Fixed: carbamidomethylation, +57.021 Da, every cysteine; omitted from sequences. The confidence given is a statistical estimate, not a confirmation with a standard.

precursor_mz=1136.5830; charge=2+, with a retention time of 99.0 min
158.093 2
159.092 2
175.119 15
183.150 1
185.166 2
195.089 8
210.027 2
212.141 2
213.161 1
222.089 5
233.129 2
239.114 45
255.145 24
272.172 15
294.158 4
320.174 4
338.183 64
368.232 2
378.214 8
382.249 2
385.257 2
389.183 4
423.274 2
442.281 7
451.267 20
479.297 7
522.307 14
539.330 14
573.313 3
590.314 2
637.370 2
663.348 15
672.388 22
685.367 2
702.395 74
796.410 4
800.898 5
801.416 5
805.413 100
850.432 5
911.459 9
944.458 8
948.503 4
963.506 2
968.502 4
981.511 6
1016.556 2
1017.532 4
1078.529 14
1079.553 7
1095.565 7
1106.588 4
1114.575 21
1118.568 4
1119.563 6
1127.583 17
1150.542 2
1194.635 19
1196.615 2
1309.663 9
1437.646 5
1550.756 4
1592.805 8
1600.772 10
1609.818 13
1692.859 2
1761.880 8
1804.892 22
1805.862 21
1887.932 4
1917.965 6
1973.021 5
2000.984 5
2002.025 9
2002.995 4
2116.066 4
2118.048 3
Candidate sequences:
1. THVLPDGSRDVFFEVMGLPR (confident, 99%)
Elemental formula: C102H158N28O29S
Calculated monoisotopic mass: 2271.1470 Da
Error: +1.9 ppm
Share of listed intensity explained: 61%
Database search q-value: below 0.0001
From protein: pyruvate carboxylase (BN1205_032410, V4YQK1)
Location: 1279-1298
Protein's organism: Toxoplasma gondii
Annotated peaks: {"175.119": "y_1", "272.172": "y_2", "385.257": "y_3", "442.281": "y_4", "672.388": "y_6", "948.503": "y_8", "1095.565": "y_9", "1194.635": "y_10", "1309.663": "y_11", "1609.818": "y_14", "805.413": "y_14²⁺", "911.459": "y_16²⁺", "1017.532": "y_18²⁺", "239.114": "b_2", "338.183": "b_3", "451.267": "b_4", "663.348": "b_6", "963.506": "b_9", "1078.529": "b_10", "1600.772": "b_14", "800.898": "b_14²⁺", "850.432": "b_15²⁺", "944.458": "b_17²⁺", "2000.984": "b_18", "158.093": "y_1-NH3", "255.145": "y_2-NH3", "368.232": "y_3-NH3", "1592.805": "y_14-NH3", "796.410": "y_14-H2O²⁺", "1917.965": "y_17-NH3", "320.174": "b_3-H2O", "423.274": "a_4", "1127.583": "p-H2O²⁺", "185.166": "int. VL-CO", "213.161": "int. VL"}

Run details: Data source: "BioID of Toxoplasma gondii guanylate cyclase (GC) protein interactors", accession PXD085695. The sample originates from Toxoplasma gondii RH. Conditions of this sample: strain: RH; material: tachyzoites (purified from human foreskin fibroblasts); treatment: biotin 160 µM; time: 18 h; medium: D10 medium on human foreskin fibroblasts; extract: streptavidin pull-down of biotinylated proteins, on-bead trypsin digest. For digestion, trypsin was used. Instrument of acquisition: Q Exactive.